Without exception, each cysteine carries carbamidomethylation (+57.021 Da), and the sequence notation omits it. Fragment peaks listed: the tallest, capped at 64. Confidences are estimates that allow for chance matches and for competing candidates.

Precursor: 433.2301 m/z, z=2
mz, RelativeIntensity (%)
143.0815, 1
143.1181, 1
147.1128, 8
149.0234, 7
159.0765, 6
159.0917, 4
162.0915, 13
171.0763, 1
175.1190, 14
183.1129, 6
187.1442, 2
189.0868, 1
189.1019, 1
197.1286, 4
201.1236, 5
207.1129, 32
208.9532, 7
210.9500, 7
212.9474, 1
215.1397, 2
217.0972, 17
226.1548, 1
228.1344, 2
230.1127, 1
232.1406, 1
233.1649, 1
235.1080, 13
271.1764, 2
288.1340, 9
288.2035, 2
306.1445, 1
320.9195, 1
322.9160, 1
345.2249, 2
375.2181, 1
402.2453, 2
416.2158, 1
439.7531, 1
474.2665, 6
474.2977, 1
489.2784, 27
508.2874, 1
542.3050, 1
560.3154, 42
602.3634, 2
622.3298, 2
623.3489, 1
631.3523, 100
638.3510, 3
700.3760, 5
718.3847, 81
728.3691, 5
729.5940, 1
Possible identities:
1. FSAASNLR | confident, 99%
Formula: C37H60N12O12 | Bonds covered: 7 of 7 | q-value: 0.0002 | Precursor neutral mass: 864.446 Da | Stretches of unproven order: none
What each peak is:
mz,ion
175.12,y1
288.20,y2
402.25,y3
489.28,y4
560.32,y5
631.35,y6
718.38,y7
235.11,b2
306.14,b3
271.18,y2-NH3
542.31,y5-H2O
700.38,y7-H2O
217.10,b2-H2O
288.13,b3-H2O
207.11,a2
143.08,int(AA)
159.08,int(SA)
228.13,int(NL)
230.11,int(SAA)

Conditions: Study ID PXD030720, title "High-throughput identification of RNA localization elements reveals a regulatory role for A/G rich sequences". The sample comes from Mus musculus. Digestion enzyme: trypsin. Note that the instrument was Q Exactive HF. Fragment peaks have been charge-reduced to 1+ wherever their charge could be determined.